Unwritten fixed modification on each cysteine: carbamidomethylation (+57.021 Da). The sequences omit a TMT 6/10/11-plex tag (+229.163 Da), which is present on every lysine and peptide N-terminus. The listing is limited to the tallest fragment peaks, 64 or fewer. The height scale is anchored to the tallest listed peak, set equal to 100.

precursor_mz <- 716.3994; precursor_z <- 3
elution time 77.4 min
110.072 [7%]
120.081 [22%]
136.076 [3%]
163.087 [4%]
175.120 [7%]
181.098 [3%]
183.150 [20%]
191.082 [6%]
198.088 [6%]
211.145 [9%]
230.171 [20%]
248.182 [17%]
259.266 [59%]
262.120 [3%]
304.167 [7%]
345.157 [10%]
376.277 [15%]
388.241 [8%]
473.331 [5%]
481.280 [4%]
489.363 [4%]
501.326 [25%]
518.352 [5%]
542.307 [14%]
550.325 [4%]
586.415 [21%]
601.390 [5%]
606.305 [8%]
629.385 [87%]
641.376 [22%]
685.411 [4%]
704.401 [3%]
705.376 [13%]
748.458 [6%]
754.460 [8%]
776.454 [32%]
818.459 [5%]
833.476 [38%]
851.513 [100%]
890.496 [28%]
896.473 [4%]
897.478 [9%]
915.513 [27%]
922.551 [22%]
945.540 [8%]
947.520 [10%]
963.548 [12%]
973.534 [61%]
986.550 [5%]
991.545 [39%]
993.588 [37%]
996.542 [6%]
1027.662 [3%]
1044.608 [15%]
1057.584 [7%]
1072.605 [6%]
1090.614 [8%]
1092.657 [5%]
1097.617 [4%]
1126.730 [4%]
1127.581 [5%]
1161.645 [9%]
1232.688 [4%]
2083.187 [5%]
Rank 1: GTIQFGGTVAAPIVGNIM[Oxidation]R
Certainty: 0.99
Could also be: none found
Modifications: oxidation on M18
Elemental formula: C92[13C]4H160N25[15N]O27S
Precursor mass error: -0.4 ppm
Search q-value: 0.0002
From protein: Stage V sporulation protein D (spoVD, Q03524)
Residues: 539-557
Species: Bacillus subtilis
Order not shown by the fragments: G1-T2, G15-M18
Annotation: imm. F = 120.081 | y(1) = 175.120 | int. PI-CO = 183.150 | int. PI = 211.145 | intact tag = 230.171 | int. FGG = 262.120 | b(2) = 388.241 | a(3) = 473.331 | int. PIVGN = 481.280 | b(3) = 501.326 | y(5)-CH4SO = 542.307 | a(4) = 601.390 | y(5) = 606.305 | b(4) = 629.385 | y(6)-CH4SO = 641.376 | y(6) = 705.376 | a(5) = 748.458 | y(7)-CH4SO = 754.460 | b(5) = 776.454 | y(7) = 818.459 | b(6) = 833.476 | y(8)-CH4SO = 851.513 | b(7) = 890.496 | y(8) = 915.513 | y(9)-CH4SO = 922.551 | a(8) = 963.548 | b(8)-H2O = 973.534 | y(9) = 986.550 | b(8) = 991.545 | y(10)-CH4SO = 993.588 | y(10) = 1057.584 | b(9)-H2O = 1072.605 | b(9) = 1090.614 | y(11)-CH4SO = 1092.657 | b(10) = 1161.645 | b(11) = 1232.688

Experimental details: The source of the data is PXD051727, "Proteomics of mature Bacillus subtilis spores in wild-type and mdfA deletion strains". Taxonomy: Bacillus subtilis PY79. Recorded for this sample: strain: PY79; material: mature spores; extract: high pH reversed-phase peptide fraction; fraction: 7. Proteolysis was carried out with trypsin. Acquisition instrument: Orbitrap Fusion.